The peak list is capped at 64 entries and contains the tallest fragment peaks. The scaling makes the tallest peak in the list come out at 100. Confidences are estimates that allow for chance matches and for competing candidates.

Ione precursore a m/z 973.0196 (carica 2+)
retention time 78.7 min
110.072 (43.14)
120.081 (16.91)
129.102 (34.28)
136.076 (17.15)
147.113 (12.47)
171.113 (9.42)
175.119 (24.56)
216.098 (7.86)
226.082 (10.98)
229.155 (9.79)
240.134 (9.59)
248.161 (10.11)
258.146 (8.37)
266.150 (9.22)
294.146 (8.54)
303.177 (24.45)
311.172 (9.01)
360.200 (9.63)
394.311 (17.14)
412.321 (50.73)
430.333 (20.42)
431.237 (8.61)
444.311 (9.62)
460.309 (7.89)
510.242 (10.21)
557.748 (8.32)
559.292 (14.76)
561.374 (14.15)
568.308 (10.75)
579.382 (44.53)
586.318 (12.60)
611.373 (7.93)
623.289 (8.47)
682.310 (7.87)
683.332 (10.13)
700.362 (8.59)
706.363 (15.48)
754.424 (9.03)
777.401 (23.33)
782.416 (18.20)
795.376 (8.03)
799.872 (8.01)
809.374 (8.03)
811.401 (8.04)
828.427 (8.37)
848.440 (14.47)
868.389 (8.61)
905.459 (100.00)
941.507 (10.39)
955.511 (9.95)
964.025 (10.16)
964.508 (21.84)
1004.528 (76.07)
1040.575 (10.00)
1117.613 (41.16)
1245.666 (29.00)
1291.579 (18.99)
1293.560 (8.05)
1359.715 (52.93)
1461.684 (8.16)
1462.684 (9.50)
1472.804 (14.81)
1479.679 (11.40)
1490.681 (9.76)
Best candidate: KENTLNQLVGAAFGAAGQR
How sure: confident
Mass error: +3.6 ppm; Cleavages seen: 15 of 18; From protein: Methylmalonate-semialdehyde/malonate-semialdehyde dehydrogenase [acylating], mitochondrial (ALDH6A1, Q02252); Residues: 298-316; Protein's organism: Homo sapiens
Ion assignments:
120.081  F immonium
175.119  y1
216.098  int NT
240.134  b2-H2O
258.146  b2
303.177  y2
360.200  y3
431.237  y4
559.292  y6
568.308  b5-H2O
586.318  b5
683.332  b6-NH3
700.362  b6
706.363  y7
777.401  y8
811.401  b7-NH3
828.427  b7
848.440  y9
905.459  y10
941.507  b8
964.508  precursor-NH3^2
1004.528  y11
1040.575  b9
1117.613  y12
1245.666  y13
1359.715  y14
1472.804  y15

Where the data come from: Organism: Homo sapiens. The sample: material: liver tissue; method: LC-MS/MS, Q Exactive HF. How were the ions fragmented? By HCD.